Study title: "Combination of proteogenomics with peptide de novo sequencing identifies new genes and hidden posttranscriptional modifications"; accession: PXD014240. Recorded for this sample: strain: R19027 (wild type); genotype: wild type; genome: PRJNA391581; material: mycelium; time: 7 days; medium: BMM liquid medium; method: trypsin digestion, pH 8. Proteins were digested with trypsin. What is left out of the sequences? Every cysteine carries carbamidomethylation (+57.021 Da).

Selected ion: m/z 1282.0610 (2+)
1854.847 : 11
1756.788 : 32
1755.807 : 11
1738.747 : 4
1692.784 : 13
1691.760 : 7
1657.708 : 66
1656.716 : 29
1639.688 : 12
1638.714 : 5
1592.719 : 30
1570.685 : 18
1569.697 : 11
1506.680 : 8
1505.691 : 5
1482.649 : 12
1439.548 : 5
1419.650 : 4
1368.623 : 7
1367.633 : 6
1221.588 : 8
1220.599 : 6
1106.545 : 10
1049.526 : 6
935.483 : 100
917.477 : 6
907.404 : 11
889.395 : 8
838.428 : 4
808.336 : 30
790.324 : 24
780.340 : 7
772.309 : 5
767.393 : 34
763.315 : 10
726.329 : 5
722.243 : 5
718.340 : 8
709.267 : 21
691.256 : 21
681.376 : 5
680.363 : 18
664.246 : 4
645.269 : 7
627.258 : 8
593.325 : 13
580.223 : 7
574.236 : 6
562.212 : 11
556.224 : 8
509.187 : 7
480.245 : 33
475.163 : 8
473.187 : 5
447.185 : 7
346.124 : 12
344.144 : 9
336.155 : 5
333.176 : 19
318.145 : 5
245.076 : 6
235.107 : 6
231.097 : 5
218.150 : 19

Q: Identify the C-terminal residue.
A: K, that is, lysine.

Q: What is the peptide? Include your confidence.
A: AYTEDEVVSSDM[+15.9949]NGNPASSIFDAK
Posterior probability: 99%

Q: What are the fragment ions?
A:
  218.150 y2
  231.097 int TE
  235.107 b2
  245.076 int ED
  318.145 b3-18
  333.176 y3
  336.155 b3
  344.144 int DEV
  346.124 int TED
  447.185 b4-18
  473.187 int EDEV
  475.163 int TEDE
  480.245 y4
  509.187 int YTED
  562.212 b5-18
  580.223 b5
  593.325 y5
  680.363 y6
  691.256 b6-18
  709.267 b6
  767.393 y7
  780.340 a7
  790.324 b7-18
  808.336 b7
  838.428 y8
  889.395 b8-18
  907.404 b8
  917.477 y9-18
  935.483 y9
  1049.526 y10
  1106.545 y11
  1220.599 y12
  1367.633 y13
  1482.649 y14
  1505.691 y15-64
  1569.697 y15
  1592.719 y16-64
  1638.714 y16-18
  1639.688 y16-17
  1656.716 y16
  1738.747 y17-17
  1854.847 y18